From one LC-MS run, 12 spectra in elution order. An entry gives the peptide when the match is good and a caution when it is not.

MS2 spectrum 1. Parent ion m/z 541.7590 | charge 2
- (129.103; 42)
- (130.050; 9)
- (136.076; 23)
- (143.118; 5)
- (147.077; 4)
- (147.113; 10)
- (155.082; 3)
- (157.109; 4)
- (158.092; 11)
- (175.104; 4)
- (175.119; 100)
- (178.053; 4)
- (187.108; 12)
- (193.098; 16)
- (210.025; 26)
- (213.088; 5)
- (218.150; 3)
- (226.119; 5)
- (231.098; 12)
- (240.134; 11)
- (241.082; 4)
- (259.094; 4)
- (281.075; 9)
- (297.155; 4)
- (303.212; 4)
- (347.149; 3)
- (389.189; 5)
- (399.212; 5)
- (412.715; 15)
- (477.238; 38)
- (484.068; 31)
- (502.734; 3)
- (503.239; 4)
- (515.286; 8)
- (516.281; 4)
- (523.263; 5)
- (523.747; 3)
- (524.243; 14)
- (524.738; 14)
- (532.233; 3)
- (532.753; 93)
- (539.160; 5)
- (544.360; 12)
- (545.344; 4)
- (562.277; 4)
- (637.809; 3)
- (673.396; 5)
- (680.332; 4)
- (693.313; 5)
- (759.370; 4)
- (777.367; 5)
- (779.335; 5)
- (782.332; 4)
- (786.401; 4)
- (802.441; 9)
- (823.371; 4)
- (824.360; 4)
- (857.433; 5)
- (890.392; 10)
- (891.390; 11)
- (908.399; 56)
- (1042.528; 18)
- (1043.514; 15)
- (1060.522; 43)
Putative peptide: EEEEQLKR plus a sodium ion in place of a proton (+21.982 Da), site not determined
Estimated confidence: strong, 90%
Other possibilities: none
Peak assignments: 157.109 [y1-18], 158.092 [y1-17], 175.119 [y1], 231.098 [int EE-28], 241.082 [int EE-18], 259.094 [int EE], 281.075 [b2], 303.212 [y2], 477.238 [y7^2+], 532.753 [precursor-18^2+], 539.160 [b4], 544.360 [y4], 673.396 [y5], 802.441 [y6], 890.392 [b7-18], 891.390 [b7-18 isotope], 908.399 [b7]

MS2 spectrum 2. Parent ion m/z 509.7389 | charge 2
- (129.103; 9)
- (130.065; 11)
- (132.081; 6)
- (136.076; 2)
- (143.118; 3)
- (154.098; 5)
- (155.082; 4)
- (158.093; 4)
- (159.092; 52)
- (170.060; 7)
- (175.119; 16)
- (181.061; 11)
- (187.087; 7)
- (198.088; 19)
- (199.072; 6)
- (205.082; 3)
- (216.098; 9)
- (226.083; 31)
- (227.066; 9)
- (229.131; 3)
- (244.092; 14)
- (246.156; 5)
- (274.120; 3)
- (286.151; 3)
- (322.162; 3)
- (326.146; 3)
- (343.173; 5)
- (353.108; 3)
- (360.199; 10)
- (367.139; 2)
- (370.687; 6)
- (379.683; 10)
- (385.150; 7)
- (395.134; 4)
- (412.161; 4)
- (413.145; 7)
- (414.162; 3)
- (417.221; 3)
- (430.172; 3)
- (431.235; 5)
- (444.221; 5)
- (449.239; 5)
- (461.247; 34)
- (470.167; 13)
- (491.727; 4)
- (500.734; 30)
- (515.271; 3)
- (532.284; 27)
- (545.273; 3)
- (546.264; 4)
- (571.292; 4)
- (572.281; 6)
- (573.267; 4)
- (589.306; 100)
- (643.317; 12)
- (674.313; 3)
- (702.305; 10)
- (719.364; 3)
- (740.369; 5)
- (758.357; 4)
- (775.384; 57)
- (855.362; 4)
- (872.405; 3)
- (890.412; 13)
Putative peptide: QDWGATNAR
Estimated confidence: very strong, 99%
Other possibilities: none
Calculated mass: 1017.4628 Da; Intensity explained: 71%; Backbone bonds with an ion: 8 of 8
Peak assignments: 158.093 [y1-17], 159.092 [Imm-W], 175.119 [y1], 216.098 [a2], 226.083 [b2-18], 227.066 [b2-17], 229.131 [y2-17], 244.092 [b2], 246.156 [y2], 286.151 [y6-18^2+], 343.173 [y3-17], 360.199 [y3], 379.683 [y7-17^2+], 412.161 [b3-18], 413.145 [b3-17], 430.172 [b3], 444.221 [y4-17], 461.247 [y4], 470.167 [b4-17], 500.734 [precursor-18^2+], 532.284 [y5], 571.292 [y6-18], 572.281 [y6-17], 589.306 [y6], 758.357 [y7-17], 775.384 [y7], 872.405 [y8-18], 890.412 [y8]

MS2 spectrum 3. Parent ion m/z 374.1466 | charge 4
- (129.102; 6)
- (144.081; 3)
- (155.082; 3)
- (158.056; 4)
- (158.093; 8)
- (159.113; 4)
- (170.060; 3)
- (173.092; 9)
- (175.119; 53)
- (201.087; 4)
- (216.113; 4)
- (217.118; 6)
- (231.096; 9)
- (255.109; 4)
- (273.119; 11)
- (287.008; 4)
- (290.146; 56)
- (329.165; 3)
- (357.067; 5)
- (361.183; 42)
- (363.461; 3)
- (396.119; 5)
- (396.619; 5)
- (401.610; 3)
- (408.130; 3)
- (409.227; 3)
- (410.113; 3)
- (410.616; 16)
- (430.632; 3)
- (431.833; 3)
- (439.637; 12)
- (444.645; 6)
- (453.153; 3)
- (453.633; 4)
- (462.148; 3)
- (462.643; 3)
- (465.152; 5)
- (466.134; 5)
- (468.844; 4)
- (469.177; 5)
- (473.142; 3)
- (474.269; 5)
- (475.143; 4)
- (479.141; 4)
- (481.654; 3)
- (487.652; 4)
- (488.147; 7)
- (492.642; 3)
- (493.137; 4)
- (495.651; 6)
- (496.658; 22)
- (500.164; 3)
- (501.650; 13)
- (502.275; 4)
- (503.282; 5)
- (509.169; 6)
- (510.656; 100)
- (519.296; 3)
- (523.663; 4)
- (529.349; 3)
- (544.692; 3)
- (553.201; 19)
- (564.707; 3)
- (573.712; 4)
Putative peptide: AEFSGEC[Carbamidomethyl]SNLADR with a calcium ion in place of two protons (+37.947 Da) (unlocalised)
Estimated confidence: strong, 90%
Other possibilities: none
Peak assignments: 158.093 [y1-17], 173.092 [a2], 175.119 [y1], 201.087 [b2], 273.119 [y2-17], 290.146 [y2], 361.183 [y3], 474.269 [y4], 564.707 [y10-18^2+], 573.712 [y10^2+]

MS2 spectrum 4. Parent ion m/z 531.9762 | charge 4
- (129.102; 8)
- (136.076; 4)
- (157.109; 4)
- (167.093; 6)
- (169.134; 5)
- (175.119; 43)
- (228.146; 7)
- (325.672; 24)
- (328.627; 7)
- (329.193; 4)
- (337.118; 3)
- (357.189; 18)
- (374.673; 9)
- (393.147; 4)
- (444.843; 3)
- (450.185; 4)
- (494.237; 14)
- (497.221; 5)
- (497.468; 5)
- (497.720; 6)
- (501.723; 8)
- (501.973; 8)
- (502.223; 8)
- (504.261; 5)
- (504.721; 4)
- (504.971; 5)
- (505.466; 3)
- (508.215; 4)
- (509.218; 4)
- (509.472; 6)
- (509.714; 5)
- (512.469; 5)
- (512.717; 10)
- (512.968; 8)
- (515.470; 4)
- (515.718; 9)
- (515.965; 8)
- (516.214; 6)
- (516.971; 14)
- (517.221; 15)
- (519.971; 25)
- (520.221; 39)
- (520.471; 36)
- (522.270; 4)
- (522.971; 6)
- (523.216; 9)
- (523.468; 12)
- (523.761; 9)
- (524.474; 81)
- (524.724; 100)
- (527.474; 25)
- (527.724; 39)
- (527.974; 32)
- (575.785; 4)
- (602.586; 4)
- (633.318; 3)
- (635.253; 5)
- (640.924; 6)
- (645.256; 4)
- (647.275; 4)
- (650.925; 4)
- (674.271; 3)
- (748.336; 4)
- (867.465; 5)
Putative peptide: RAEFSGEC[Carbamidomethyl]SNLADRGFDR plus a calcium ion in place of two protons (+37.947 Da), site not determined
Estimated confidence: weak, 40%
Other possibilities: none
Peak assignments: 157.109 [y1-18], 175.119 [y1], 228.146 [b2], 325.672 [y5^2+], 329.193 [a3], 357.189 [b3], 374.673 [y6-17^2+], 494.237 [y4], 504.261 [b4], 527.474 [precursor-18^4+], 527.724 [precursor-17^4+], 527.974 [precursor-17^4+ isotope], 575.785 [y10^2+], 633.318 [y5-17], 645.256 [b11^2+], 650.925 [b17^3+], 748.336 [y6-17]

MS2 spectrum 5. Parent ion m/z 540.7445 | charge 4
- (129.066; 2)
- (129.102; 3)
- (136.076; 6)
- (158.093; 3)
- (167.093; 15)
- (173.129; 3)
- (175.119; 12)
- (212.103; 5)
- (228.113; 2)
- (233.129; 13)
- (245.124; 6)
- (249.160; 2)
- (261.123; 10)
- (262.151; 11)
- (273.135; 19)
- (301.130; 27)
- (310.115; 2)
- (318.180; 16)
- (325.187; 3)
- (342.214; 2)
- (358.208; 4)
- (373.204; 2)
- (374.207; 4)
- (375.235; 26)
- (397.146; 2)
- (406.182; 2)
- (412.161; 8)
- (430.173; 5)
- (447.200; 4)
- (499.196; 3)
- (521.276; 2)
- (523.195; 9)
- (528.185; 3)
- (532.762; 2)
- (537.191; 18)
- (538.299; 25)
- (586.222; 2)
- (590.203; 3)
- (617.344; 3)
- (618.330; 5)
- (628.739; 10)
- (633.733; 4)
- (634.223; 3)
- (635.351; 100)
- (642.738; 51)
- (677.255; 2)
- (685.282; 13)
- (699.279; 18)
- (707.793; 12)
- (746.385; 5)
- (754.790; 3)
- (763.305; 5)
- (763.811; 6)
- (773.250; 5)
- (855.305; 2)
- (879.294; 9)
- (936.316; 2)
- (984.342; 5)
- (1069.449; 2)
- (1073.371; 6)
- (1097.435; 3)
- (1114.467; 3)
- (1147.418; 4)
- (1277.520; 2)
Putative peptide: HYEC[Carbamidomethyl]SSDH[Carbamidomethyl]PNLQPYLSR
Estimated confidence: moderate, 65%
Other possibilities: HYEC[Carbamidomethyl]SSD[Carbamidomethyl]HPNLQPYLSR (very weak, 10%)
Same sequence; the site is what is uncertain.
Peak assignments, taking the likeliest candidate: 136.076 [Imm-Y], 158.093 [y1-17], 175.119 [y1], 212.103 [int PN], 233.129 [int PY-28], 245.124 [y2-17], 261.123 [int PY], 262.151 [y2], 273.135 [a2], 301.130 [b2], 310.115 [int DH[Carbamidomethyl]], 318.180 [y5^2+], 325.187 [int PNL], 358.208 [y3-17], 373.204 [y6-18^2+], 374.207 [int PYL], 375.235 [y3], 397.146 [int SDH[Carbamidomethyl]], 406.182 [int H[Carbamidomethyl]PN], 412.161 [b3-18], 430.173 [b3], 521.276 [y4-17], 528.185 [b8-18^2+], 537.191 [b8^2+], 538.299 [y4], 590.203 [b4], 617.344 [y5-18], 618.330 [y5-17], 633.733 [b10-18^2+], 634.223 [b10-17^2+], 635.351 [y5], 642.738 [b10^2+], 699.279 [b11^2+], 746.385 [y6-17], 754.790 [b12-17^2+], 763.305 [b12^2+], 763.811 [b12^2+ isotope], 879.294 [b7], 1073.371 [b8]

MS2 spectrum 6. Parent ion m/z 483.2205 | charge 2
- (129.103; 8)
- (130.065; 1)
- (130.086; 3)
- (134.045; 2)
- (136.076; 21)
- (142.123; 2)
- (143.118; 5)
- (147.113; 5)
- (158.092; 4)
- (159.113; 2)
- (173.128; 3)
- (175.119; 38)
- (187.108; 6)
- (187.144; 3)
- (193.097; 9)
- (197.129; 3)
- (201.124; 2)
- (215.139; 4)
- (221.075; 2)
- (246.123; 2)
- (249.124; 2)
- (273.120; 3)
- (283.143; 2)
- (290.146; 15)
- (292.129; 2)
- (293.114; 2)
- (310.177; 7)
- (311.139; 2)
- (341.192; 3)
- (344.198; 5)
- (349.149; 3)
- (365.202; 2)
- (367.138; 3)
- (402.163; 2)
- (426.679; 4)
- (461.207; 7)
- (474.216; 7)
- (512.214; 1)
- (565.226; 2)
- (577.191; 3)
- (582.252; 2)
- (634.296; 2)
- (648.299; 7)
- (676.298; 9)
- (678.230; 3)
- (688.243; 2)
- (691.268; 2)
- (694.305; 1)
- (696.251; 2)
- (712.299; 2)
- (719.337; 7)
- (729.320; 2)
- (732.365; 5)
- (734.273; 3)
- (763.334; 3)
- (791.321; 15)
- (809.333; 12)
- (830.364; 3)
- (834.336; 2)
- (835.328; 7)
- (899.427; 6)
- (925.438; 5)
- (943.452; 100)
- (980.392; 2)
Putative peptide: ITFYEDR + a sodium ion in place of a proton (+21.982 Da) (site open)
Estimated confidence: strong, 90%
Other possibilities: none
Peak assignments: 136.076 [Imm-Y], 158.092 [y1-17], 175.119 [y1], 187.144 [a2], 197.129 [b2-18], 215.139 [b2], 273.120 [y2-17], 290.146 [y2], 344.198 [b3-18], 426.679 [y6^2+], 474.216 [precursor-18^2+], 577.191 [int FYE[Cation:Na]D], 648.299 [a5], 676.298 [b5], 734.273 [y5-17], 791.321 [b6], 834.336 [y6-18], 835.328 [y6-17]

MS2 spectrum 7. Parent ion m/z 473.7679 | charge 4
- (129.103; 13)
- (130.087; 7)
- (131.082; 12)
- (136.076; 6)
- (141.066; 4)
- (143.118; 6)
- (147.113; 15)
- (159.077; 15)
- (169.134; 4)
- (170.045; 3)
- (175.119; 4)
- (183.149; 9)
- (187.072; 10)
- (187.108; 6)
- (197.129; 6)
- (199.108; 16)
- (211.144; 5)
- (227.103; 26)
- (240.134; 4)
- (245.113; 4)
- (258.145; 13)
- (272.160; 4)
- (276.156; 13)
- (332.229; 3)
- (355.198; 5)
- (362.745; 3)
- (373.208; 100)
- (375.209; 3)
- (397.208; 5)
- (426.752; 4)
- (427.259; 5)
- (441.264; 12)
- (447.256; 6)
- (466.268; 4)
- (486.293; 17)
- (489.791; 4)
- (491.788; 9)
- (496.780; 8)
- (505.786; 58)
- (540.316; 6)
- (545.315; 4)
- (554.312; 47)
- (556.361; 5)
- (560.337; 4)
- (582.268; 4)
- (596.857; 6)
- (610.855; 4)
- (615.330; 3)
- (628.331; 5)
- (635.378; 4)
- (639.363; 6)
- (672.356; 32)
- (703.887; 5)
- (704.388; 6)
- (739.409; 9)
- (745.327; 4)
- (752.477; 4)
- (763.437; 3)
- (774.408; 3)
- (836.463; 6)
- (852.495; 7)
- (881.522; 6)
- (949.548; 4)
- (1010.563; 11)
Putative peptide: SALKRPVEQ[Deamidated]PLGEIPEK
Estimated confidence: very strong, 99%
Other possibilities: none
Calculated mass: 1891.0415 Da; Intensity explained: 79%; Backbone bonds with an ion: 13 of 16
Peak assignments: 129.103 [y1-18], 130.087 [y1-17], 131.082 [a2], 141.066 [b2-18], 147.113 [y1], 159.077 [b2], 169.134 [int PV-28], 183.149 [int PL-28], 187.072 [int GE], 187.108 [y3^2+], 197.129 [int PV], 199.108 [int Q[Deamidated]P-28], 211.144 [int PL], 227.103 [int Q[Deamidated]P], 258.145 [y2-18], 272.160 [b3], 276.156 [y2], 355.198 [y3-18], 373.208 [y3], 397.208 [int Q[Deamidated]PLG], 441.264 [b8^2+], 486.293 [y4], 496.780 [b9-18^2+], 505.786 [b9^2+], 554.312 [b10^2+], 556.361 [b5], 610.855 [b11^2+], 615.330 [y5], 639.363 [b12^2+], 672.356 [y6], 703.887 [b13^2+], 704.388 [b13^2+ isotope], 752.477 [b7], 881.522 [b8], 1010.563 [b9]

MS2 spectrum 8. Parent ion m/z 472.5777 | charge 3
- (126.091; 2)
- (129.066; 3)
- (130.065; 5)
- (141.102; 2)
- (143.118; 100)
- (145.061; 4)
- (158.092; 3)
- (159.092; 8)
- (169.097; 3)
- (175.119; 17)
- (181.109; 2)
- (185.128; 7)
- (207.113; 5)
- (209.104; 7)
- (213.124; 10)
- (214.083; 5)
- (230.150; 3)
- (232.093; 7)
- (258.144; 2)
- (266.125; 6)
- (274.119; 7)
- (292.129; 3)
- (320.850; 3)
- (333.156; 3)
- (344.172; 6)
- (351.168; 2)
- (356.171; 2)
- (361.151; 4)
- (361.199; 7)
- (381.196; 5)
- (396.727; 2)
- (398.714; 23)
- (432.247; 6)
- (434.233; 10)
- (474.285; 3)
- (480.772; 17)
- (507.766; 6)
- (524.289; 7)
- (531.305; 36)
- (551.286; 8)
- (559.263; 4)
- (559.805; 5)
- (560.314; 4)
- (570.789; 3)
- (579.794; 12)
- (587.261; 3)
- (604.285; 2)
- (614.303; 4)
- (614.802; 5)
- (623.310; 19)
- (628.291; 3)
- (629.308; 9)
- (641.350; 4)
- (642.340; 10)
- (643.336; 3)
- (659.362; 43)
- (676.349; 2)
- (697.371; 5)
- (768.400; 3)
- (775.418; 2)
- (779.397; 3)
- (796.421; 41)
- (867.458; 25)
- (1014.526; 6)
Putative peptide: [Carbamidomethyl]-LSGSFAHQGLWR
Estimated confidence: strong, 90%
Other possibilities: none
Calculated mass: 1414.7106 Da; Intensity explained: 76%; Backbone bonds with an ion: 11 of 11
Peak assignments: 143.118 [a1], 145.061 [int SG], 158.092 [y1-17], 159.092 [Imm-W], 175.119 [y1], 181.109 [int AH-28], 209.104 [int AH], 214.083 [int SGS-18], 230.150 [a2], 232.093 [int SGS], 258.144 [b2], 266.125 [int HQ], 274.119 [int GSF-18], 292.129 [int GSF], 344.172 [y2-17], 356.171 [int FAH], 361.199 [y2], 398.714 [y6^2+], 434.233 [y7^2+], 474.285 [y3], 507.766 [y8^2+], 531.305 [y4], 551.286 [y9^2+], 570.789 [y10-18^2+], 579.794 [y10^2+], 614.303 [y11-18^2+], 614.802 [y11-17^2+], 623.310 [y11^2+], 642.340 [y5-17], 659.362 [y5], 779.397 [y6-17], 796.421 [y6], 867.458 [y7], 1014.526 [y8]

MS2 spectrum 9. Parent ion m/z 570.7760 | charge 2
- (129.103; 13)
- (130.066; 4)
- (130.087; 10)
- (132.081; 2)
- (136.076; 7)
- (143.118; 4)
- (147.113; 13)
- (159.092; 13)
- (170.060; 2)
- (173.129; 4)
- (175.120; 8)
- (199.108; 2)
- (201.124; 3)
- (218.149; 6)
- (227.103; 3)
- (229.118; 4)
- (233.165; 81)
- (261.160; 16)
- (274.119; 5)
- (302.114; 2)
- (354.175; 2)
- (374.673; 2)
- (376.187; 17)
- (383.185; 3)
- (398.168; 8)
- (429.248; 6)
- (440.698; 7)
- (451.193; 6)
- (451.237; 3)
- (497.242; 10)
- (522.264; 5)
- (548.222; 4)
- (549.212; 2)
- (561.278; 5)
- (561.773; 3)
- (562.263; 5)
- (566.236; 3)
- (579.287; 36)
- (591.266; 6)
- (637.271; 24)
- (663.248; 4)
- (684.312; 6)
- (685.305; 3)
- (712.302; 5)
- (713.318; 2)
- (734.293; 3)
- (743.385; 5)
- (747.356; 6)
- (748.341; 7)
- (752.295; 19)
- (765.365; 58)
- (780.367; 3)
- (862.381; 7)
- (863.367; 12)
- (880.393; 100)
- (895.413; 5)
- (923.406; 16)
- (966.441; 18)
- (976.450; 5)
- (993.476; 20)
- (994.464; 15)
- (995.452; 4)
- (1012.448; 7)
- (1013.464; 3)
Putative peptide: no reliable match

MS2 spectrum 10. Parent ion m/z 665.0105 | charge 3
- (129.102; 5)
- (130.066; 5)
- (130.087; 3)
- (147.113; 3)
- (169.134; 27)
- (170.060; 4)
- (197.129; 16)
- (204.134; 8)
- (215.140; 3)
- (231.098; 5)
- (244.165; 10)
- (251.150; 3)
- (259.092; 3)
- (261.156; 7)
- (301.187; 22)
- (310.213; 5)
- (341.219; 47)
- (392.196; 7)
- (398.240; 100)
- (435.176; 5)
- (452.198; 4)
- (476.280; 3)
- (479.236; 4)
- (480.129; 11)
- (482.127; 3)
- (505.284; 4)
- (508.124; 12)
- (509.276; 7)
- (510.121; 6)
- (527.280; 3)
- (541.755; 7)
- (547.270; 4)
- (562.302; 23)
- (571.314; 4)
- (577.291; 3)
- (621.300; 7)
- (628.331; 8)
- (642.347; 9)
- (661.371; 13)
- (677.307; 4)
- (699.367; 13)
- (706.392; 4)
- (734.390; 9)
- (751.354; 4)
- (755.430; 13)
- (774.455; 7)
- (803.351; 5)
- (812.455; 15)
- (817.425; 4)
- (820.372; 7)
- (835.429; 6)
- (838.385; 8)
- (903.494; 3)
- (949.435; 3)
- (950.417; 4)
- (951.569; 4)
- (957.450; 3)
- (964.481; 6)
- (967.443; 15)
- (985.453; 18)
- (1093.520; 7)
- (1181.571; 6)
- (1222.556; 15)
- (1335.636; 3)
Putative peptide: QWHLEGSFPVLATE[Carbamidomethyl]PPK
Estimated confidence: moderate, 70%
Other possibilities: none
Peak assignments: 129.102 [y1-18], 130.087 [y1-17], 147.113 [y1], 244.165 [y2], 310.213 [int PVL], 341.219 [y3], 435.176 [b3-17], 509.276 [y4-18], 527.280 [y4], 541.755 [b9^2+], 628.331 [y5], 677.307 [b5-17], 699.367 [y6], 751.354 [b6], 812.455 [y7], 820.372 [b7-18], 838.385 [b7], 967.443 [b8-18], 985.453 [b8], 1181.571 [b10]

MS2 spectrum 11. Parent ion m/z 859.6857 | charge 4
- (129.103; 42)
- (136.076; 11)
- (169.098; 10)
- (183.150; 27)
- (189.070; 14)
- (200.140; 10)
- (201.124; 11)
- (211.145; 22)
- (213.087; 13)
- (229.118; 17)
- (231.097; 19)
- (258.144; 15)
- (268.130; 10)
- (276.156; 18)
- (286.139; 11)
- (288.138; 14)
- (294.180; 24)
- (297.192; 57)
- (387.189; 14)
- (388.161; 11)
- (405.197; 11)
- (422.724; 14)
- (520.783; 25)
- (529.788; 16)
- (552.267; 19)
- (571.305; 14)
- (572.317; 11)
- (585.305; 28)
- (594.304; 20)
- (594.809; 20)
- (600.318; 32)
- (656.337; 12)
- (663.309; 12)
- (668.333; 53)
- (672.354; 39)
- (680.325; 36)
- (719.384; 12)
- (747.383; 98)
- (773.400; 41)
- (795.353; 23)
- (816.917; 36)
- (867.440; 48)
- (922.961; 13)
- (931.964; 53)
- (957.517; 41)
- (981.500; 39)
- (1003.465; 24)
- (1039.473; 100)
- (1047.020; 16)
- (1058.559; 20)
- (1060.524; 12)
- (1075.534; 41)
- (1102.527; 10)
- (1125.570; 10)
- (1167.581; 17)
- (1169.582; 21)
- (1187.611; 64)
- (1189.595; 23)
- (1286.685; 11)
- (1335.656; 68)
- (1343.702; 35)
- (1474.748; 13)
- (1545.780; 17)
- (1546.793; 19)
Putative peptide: IVSHYFPLTEVGMVETSPLPAKPFN[Deamidated]QFEEK
Estimated confidence: strong, 95%
Other possibilities: none
Calculated mass: 3434.7108 Da; Intensity explained: 93%; Backbone bonds with an ion: 21 of 29
Peak assignments: 129.103 [y1-18], 136.076 [Imm-Y], 169.098 [int PA], 183.150 [int PL-28], 189.070 [int GM], 200.140 [int AK], 201.124 [int EV-28], 211.145 [int PL], 213.087 [int TE-18], 229.118 [int EV], 231.097 [int TE], 258.144 [y2-18], 268.130 [int EVG-18], 276.156 [y2], 286.139 [int EVG], 288.138 [int VGM], 297.192 [int PAK], 387.189 [y3-18], 388.161 [int SHY], 405.197 [y3], 422.724 [b7^2+], 520.783 [b9-18^2+], 529.788 [b9^2+], 552.267 [y4], 572.317 [a5], 585.305 [b10-18^2+], 594.304 [b10^2+], 594.809 [b10^2+ isotope], 600.318 [b5], 656.337 [int PAKPFN[Deamidated]], 663.309 [y5-17], 668.333 [y11^2+], 672.354 [b12^2+], 680.325 [y5], 719.384 [a6], 747.383 [b6], 773.400 [y13^2+], 795.353 [y6], 816.917 [y14^2+], 867.440 [y15^2+], 922.961 [y16-18^2+], 931.964 [y16^2+], 957.517 [b8], 981.500 [y17^2+], 1039.473 [y8], 1047.020 [y18^2+], 1058.559 [b9], 1075.534 [y19^2+], 1167.581 [y9], 1187.611 [b10], 1189.595 [y21^2+], 1286.685 [b11], 1335.656 [y11], 1343.702 [b12], 1474.748 [b13], 1545.780 [y13], 1546.793 [y13 isotope]

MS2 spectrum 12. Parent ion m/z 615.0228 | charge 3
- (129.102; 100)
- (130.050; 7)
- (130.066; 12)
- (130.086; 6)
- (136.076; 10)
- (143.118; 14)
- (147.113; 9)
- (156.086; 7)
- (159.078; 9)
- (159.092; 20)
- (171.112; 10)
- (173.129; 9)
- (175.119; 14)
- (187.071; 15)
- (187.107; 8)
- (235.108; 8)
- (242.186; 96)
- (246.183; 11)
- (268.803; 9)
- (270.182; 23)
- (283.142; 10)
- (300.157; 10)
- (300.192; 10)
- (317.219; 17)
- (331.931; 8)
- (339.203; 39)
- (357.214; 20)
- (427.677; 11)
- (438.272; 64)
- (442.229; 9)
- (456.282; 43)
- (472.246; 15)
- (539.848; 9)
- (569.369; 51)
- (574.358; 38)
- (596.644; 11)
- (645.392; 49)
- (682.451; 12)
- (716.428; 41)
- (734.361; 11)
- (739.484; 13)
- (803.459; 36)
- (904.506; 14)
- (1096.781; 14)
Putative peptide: [Carbamidomethyl]-VISVILGEATSAASAVAVK
Estimated confidence: moderate, 75%
Other possibilities: none
Peak assignments: 129.102 [a1], 130.086 [y1-17], 143.118 [int LG-28], 147.113 [y1], 159.078 [int SA], 171.112 [int LG], 187.071 [int GE], 187.107 [int SV], 242.186 [a2], 246.183 [y2], 270.182 [b2], 300.157 [int LGE], 300.192 [y3-17], 317.219 [y3], 339.203 [b3-18], 357.214 [b3], 438.272 [b4-18], 456.282 [b4], 569.369 [b5], 574.358 [y6], 645.392 [y7], 682.451 [b6], 716.428 [y8], 739.484 [b7], 803.459 [y9], 904.506 [y10]

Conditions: The sample comes from Homo sapiens. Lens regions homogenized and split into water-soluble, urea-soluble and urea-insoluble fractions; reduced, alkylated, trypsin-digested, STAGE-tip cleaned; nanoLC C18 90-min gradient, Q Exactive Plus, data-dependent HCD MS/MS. Recorded for this sample: material: lens fiber cells; extract: urea-insoluble fraction. Protease for the digest: trypsin. How were the ions fragmented? By HCD.